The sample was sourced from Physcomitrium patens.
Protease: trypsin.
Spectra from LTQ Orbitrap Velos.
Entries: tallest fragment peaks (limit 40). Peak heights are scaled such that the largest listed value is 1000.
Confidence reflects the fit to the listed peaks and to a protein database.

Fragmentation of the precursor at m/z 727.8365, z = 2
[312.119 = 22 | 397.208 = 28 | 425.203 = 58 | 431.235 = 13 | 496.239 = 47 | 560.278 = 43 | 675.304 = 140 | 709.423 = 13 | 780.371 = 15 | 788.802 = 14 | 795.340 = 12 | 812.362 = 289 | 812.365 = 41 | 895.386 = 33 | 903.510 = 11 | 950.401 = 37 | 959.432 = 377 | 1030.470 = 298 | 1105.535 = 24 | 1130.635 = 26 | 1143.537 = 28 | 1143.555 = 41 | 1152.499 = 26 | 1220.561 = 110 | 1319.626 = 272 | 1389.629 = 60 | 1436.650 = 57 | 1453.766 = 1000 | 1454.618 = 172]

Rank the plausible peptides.
[-17.0265]-QAELAFHDEQQR (very high, 99%)

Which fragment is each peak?
431.235 y3; 560.278 y4; 675.304 y5; 812.365 y6; 959.432 y7; 1030.470 y8; 1143.555 y9; 312.119 b3; 425.203 b4; 496.239 b5; 780.371 b7; 895.386 b8; 1152.499 b10; 795.340 y6-NH3; 397.208 a4

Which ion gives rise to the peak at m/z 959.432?
The annotation at m/z 959.432 is y7, which stands for the last 7 residues (FHDEQQR), charge 1+.

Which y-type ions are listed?
y3, y4, y5, y6, y7, y8 and y9.

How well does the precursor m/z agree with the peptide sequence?
The m/z calculates to 727.8366, so the error is -0.1 ppm.